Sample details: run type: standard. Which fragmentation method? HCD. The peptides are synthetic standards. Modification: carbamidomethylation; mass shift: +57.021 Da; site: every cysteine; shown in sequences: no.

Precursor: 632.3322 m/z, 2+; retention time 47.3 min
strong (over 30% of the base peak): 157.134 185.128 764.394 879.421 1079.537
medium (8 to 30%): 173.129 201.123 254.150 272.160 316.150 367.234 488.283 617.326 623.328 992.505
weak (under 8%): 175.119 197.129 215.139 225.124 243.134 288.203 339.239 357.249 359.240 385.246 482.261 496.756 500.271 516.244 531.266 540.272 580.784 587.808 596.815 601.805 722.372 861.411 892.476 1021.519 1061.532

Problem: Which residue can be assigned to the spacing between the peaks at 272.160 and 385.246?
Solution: Peak-to-peak difference 113.086; matches leucine or isoleucine (L/I), residue mass 113.084.

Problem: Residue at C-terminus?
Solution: It is arginine (R).

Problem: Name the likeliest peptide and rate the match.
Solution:
- ALSIDFEEALR, 0.99

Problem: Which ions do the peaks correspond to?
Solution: 157.134 is a2, 173.129 is int(LS-CO), 175.119 is y1, 185.128 is b2, 201.123 is int(LS), 254.150 is b3-H2O, 272.160 is b3, 288.203 is y2, 316.150 is int(SID), 357.249 is a4, 359.240 is y3, 367.234 is b4-H2O, 385.246 is b4, 482.261 is b5-H2O, 488.283 is y4, 496.756 is y8^2, 500.271 is b5, 531.266 is y9-H2O^2, 540.272 is y9^2, 587.808 is y10-H2O^2, 596.815 is y10^2, 617.326 is y5, 623.328 is parent-H2O^2, 764.394 is y6, 861.411 is y7-H2O, 879.421 is y7, 992.505 is y8, 1061.532 is y9-H2O, 1079.537 is y9

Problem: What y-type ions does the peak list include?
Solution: y1, y2, y3, y4, y5, y6, y7, y8, y9 and y10.